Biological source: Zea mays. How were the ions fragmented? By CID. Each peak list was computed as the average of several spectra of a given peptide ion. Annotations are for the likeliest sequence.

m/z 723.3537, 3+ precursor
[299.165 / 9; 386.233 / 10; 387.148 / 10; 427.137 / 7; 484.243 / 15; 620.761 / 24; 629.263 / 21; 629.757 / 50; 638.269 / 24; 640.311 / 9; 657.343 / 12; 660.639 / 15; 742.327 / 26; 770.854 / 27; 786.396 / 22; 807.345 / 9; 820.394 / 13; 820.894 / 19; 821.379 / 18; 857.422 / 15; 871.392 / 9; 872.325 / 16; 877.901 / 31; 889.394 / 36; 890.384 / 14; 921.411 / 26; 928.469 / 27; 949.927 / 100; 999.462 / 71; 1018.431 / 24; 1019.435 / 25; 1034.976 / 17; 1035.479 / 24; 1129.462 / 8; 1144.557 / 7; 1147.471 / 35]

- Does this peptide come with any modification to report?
  No, there is none to report.

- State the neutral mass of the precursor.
  From (m/z − 1.00728) × 3 we get 2167.039 Da.

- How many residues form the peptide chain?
  The peptide is 23 residues long.

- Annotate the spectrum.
  386.233,y4+
640.311,y13++
657.343,y7+
770.854,y16++
786.396,y8+
820.394,y17++
820.894,y17++ isotope
857.422,y9+
871.392,b10-H2O+
877.901,y18++
889.394,b10+
890.384,b10+ isotope
921.411,y19++
928.469,y10+
949.927,y20++
999.462,y21++
1034.976,y22++
1035.479,y22++ isotope

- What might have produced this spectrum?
  VAVGSDVSSSHDVAAEEAAAAPK, probability 0.99

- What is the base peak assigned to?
  m/z 949.927 = y20++; the last 20 residues (GSDVSSSHDVAAEEAAAAPK), charge 2+.

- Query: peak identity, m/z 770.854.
  m/z 770.854: y16++, the last 16 residues (SSSHDVAAEEAAAAPK), charge 2+.

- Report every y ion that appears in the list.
  y4, y7, y8, y9, y10, y13, y16, y17, y18, y19, y20, y21 and y22.

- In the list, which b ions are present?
  b10.